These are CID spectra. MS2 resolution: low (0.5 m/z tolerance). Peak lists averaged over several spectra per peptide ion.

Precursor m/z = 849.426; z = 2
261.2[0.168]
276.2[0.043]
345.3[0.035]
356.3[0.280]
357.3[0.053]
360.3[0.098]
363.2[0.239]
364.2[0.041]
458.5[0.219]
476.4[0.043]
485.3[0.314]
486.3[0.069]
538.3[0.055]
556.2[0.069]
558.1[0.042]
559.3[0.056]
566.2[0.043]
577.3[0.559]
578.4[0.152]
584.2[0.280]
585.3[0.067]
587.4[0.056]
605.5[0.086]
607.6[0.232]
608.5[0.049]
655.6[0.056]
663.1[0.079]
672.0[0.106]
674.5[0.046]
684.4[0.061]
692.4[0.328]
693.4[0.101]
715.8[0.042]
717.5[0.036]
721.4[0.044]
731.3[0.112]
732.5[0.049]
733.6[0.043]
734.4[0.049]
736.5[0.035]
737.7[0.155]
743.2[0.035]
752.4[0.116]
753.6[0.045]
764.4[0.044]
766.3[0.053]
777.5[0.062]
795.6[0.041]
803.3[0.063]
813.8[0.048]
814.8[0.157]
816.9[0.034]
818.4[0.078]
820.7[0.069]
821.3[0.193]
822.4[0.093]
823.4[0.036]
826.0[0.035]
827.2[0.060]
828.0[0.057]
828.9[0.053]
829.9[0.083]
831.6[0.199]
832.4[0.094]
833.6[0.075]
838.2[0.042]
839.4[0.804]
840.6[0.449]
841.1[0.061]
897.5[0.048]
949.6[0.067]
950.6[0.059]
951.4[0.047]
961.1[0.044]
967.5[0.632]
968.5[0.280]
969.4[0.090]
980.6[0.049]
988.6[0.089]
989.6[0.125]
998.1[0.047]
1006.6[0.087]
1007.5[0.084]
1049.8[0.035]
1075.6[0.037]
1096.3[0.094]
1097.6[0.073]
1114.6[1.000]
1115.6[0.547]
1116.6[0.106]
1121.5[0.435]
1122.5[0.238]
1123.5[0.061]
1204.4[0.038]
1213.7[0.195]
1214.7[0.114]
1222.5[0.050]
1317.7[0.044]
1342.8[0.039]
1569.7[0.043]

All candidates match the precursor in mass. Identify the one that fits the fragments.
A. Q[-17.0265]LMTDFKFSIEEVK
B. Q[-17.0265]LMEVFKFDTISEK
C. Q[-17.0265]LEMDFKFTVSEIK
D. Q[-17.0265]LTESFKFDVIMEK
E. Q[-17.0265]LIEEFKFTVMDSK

Q[-17.0265]LMEVFKFDTISEK, option B.

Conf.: near certain
Fragment ions:
y9+: 1114.6
y7+: 839.4
y8+: 967.5
y5+: 577.3
y9+ isotope: 1115.6
b9+: 1121.5
y6+: 692.4
b4+: 485.3
b3+: 356.3
y8+ isotope: 968.5
b5+: 584.2
y3+: 363.2
b9+ isotope: 1122.5
y10++: 607.6
y10+: 1213.7
y12++: 737.7
y5+ isotope: 578.4
y10+ isotope: 1214.7
b6+: 731.3
y11++: 672.0
y6+ isotope: 693.4
b8-H2O+: 988.6
b8+: 1006.6
y9-NH3+: 1097.6
a5+: 556.2
b4+ isotope: 486.3
y8-H2O+: 949.6
b5+ isotope: 585.3
y5-H2O+: 559.3
b3+ isotope: 357.3
b10+: 1222.5
b11-H2O+: 1317.7
y2+: 276.2
b5-H2O+: 566.2
y13-NH3+: 1569.7
y4+: 476.4
y3+ isotope: 364.2
y11+: 1342.8